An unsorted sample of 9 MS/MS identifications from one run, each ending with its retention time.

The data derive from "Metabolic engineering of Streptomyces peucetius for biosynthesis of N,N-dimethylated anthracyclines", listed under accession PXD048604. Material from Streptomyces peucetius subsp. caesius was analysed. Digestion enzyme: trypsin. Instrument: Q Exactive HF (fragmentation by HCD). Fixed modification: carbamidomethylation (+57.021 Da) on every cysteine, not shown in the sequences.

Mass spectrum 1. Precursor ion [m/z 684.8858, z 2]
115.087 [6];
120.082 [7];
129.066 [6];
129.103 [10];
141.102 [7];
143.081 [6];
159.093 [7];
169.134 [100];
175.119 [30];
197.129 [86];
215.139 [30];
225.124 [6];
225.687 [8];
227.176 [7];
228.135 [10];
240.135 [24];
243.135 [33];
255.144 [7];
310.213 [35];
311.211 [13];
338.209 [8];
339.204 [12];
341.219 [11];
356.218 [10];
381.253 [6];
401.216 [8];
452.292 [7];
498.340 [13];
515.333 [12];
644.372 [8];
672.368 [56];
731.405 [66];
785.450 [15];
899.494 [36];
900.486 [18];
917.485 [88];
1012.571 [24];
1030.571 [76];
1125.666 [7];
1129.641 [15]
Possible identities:
1) AAPVLWSEQVLR - 99%
Explained peaks:
- a2, 115.087
- b2, 143.081
- W immonium, 159.093
- internal-PV-28, 169.134
- y1, 175.119
- internal-PV, 197.129
- internal-QV, 228.135
- b3, 240.135
- internal-PVL, 310.213
- a4, 311.211
- b4, 339.204
- internal-QVL, 341.219
- internal-APVL, 381.253
- b5, 452.292
- y4, 515.333
- y5, 644.372
- y6, 731.405
- y7, 917.485
- y8-18, 1012.571
- y8, 1030.571
- y9, 1129.641
Probable co-eluting peptide: EIILNLPATVER/2 at m/z 684.40, with b2 243.135, b3 356.218, y6 672.368, y7 785.450, y8 899.494, y10 1125.666
Elution time: 53.6 minutes

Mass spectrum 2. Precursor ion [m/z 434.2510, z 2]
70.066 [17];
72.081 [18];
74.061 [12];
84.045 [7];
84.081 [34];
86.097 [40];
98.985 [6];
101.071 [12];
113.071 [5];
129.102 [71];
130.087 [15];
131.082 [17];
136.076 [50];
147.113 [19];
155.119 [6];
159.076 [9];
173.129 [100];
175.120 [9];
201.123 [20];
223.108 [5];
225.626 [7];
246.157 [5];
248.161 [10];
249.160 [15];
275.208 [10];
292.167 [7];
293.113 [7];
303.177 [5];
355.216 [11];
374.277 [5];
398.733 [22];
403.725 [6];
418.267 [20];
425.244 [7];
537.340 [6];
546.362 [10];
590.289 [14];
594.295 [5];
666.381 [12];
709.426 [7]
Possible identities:
1) ASYKGLTK - 99%
Explained peaks:
- T immonium, 74.061
- K-17 immonium, 84.081
- L/I immonium, 86.097
- y1-18, 129.102
- y1-17, 130.087
- a2, 131.082
- Y immonium, 136.076
- y1, 147.113
- b2, 159.076
- y4-17^2, 201.123
- y2, 248.161
- y6^2, 355.216
- y7^2, 398.733
- y4, 418.267
- p-18^2, 425.244
- y5, 546.362
- y6, 709.426
Elution time: 18.8 minutes

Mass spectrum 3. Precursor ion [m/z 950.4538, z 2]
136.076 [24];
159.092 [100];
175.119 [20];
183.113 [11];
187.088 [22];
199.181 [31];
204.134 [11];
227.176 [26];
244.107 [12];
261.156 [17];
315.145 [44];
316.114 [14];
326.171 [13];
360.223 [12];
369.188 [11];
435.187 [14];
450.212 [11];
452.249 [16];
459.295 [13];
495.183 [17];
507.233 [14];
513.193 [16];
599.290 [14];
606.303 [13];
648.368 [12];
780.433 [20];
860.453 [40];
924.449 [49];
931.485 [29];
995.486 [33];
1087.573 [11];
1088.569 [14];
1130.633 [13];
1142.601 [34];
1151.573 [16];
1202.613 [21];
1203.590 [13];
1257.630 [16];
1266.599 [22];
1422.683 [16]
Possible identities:
1) AGWYGVDGVAPDLM[Oxidation]TFGK - 99%
Explained peaks:
- Y immonium, 136.076
- W immonium, 159.092
- y2, 204.134
- internal-GW, 244.107
- b3, 315.145
- internal-PDL, 326.171
- internal-YGVD, 435.187
- y4, 452.249
- y5, 599.290
- y6-64, 648.368
- y8-64, 860.453
- y8, 924.449
- y9-64, 931.485
- y9, 995.486
- y11-64, 1087.573
- y11-64 M+1, 1088.569
- y11, 1151.573
- y12, 1266.599
- y14, 1422.683
Elution time: 58.3 minutes

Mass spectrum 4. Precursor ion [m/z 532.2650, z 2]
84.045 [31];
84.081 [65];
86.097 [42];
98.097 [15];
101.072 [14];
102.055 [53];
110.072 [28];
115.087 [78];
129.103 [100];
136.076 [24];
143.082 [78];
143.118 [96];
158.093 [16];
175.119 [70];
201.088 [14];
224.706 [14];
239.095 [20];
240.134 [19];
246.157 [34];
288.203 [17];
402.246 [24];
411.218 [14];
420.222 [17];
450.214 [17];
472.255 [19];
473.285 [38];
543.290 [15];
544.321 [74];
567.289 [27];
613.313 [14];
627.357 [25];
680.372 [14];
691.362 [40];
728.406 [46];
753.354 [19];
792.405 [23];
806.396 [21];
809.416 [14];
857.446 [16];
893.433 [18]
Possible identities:
1) AAETM[Oxidation]AANLR - 99%
Explained peaks:
- E-18 immonium, 84.045
- L/I immonium, 86.097
- E immonium, 102.055
- a2, 115.087
- b2, 143.082
- y1-17, 158.093
- y1, 175.119
- y2, 288.203
- y3, 402.246
- y4, 473.285
- y5, 544.321
- y6-64, 627.357
- y6, 691.362
- y7-64, 728.406
- y7, 792.405
- y8-64, 857.446
Elution time: 20.3 minutes

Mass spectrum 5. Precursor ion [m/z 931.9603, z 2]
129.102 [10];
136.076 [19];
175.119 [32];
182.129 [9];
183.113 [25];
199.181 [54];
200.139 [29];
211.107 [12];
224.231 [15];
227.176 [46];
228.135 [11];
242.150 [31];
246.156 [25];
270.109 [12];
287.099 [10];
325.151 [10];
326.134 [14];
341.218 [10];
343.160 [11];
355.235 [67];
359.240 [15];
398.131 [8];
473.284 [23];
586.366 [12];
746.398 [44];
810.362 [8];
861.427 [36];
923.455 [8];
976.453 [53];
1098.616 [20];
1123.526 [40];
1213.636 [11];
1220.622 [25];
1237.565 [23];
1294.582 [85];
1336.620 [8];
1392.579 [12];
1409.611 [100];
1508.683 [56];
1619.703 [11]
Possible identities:
1) ILQVDGNFDDCLNLAR - 99%
Explained peaks:
- y1, 175.119
- a2, 199.181
- internal-QV-28, 200.139
- b2, 227.176
- internal-QV, 228.135
- internal-LQ, 242.150
- y2, 246.156
- internal-DGN, 287.099
- internal-LQV, 341.218
- internal-QVD, 343.160
- b3, 355.235
- y3, 359.240
- y4, 473.284
- y5, 586.366
- y6, 746.398
- y14-17^2, 810.362
- y7, 861.427
- y8, 976.453
- y9, 1123.526
- y10, 1237.565
- y11, 1294.582
- y12-17, 1392.579
- y12, 1409.611
- y13, 1508.683
- y14-17, 1619.703
Elution time: 53.5 minutes

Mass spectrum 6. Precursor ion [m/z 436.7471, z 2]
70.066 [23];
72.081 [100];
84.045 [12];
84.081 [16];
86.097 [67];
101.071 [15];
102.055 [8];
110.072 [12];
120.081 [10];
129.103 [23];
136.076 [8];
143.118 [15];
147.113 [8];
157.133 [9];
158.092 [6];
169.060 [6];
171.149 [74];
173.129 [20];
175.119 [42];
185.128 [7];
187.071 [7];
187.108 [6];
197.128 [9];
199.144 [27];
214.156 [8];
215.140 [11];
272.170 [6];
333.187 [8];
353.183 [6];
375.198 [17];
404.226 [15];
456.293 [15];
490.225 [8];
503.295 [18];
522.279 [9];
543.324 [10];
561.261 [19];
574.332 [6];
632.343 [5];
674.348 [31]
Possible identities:
1) VVLADAER - 99%
Explained peaks:
- V immonium, 72.081
- E-18 immonium, 84.045
- L/I immonium, 86.097
- E immonium, 102.055
- internal-LA-28, 157.133
- y1-17, 158.092
- a2, 171.149
- y1, 175.119
- internal-LA, 185.128
- internal-AD, 187.071
- b2, 199.144
- y3, 375.198
- y4, 490.225
- y5, 561.261
- y6, 674.348
Elution time: 25.1 minutes

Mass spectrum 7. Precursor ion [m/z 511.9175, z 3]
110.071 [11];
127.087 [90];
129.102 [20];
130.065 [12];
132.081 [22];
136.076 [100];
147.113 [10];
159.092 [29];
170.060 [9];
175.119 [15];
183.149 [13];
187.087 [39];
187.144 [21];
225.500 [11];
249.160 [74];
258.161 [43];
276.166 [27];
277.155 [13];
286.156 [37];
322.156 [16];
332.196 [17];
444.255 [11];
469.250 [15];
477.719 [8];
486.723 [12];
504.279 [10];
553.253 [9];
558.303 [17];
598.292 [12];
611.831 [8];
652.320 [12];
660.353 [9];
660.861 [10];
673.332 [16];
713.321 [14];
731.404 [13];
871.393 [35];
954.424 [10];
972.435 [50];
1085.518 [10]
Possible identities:
1) VWYLTGTDEHGQK - 99%
Explained peaks:
- H immonium, 110.071
- y1-18, 129.102
- Y immonium, 136.076
- y1, 147.113
- W immonium, 159.092
- internal-YL-28, 249.160
- a2, 258.161
- internal-YL, 277.155
- b2, 286.156
- y3, 332.196
- y4, 469.250
- y9-18^2, 477.719
- y9^2, 486.723
- y5, 598.292
- y6, 713.321
- y8, 871.393
- y9-18, 954.424
- y9, 972.435
- y10, 1085.518
Elution time: 37.3 minutes

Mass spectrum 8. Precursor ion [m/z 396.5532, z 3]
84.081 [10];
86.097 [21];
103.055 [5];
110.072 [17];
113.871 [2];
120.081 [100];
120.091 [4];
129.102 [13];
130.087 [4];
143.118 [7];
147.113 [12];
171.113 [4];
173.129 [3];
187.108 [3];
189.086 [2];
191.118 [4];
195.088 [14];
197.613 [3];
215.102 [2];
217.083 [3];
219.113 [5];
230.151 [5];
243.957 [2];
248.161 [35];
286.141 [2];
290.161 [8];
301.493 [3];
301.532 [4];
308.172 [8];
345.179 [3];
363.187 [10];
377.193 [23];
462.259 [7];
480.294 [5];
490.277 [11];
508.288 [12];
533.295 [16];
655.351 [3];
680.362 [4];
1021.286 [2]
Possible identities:
1) HGISLFAVDTK - 99%
Explained peaks:
- K-17 immonium, 84.081
- L/I immonium, 86.097
- H immonium, 110.072
- F immonium, 120.081
- y1-18, 129.102
- y1-17, 130.087
- internal-GI-28, 143.118
- y1, 147.113
- internal-GI, 171.113
- internal-VD-28, 187.108
- internal-DT-28, 189.086
- internal-FA-28, 191.118
- b2, 195.088
- internal-VD, 215.102
- internal-DT, 217.083
- internal-FA, 219.113
- y2-18, 230.151
- y2, 248.161
- internal-AVD, 286.141
- b3-18, 290.161
- b3, 308.172
- y3-18, 345.179
- y3, 363.187
- b4-18, 377.193
- y4, 462.259
- a5, 480.294
- b5-18, 490.277
- b5, 508.288
- y5, 533.295
- b6, 655.351
- y6, 680.362
Elution time: 43.7 minutes

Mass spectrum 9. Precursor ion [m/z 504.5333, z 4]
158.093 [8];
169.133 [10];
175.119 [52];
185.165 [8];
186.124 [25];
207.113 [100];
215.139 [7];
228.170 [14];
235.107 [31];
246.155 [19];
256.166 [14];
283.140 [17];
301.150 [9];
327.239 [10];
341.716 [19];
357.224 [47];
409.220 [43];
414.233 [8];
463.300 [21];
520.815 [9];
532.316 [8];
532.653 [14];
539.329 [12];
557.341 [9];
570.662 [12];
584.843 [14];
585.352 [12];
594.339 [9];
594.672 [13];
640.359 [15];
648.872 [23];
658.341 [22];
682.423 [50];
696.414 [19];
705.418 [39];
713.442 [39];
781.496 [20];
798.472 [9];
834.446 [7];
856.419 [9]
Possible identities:
1) AYADGKIQQDLVPVSVRR - 99%
Explained peaks:
- y1-17, 158.093
- y1, 175.119
- internal-GK, 186.124
- a2, 207.113
- b2, 235.107
- internal-DGK, 301.150
- y6^2, 357.224
- internal-DGKI, 414.233
- y8^2, 463.300
- y9^2, 520.815
- y14^3, 532.316
- y14^3 M+1, 532.653
- internal-PVSVR, 539.329
- y15^3, 570.662
- y10^2, 584.843
- y16^3, 594.339
- y16^3 M+1, 594.672
- y11-17^2, 640.359
- y11^2, 648.872
- y6-17, 696.414
- y12^2, 705.418
- y6, 713.442
Elution time: 38.5 minutes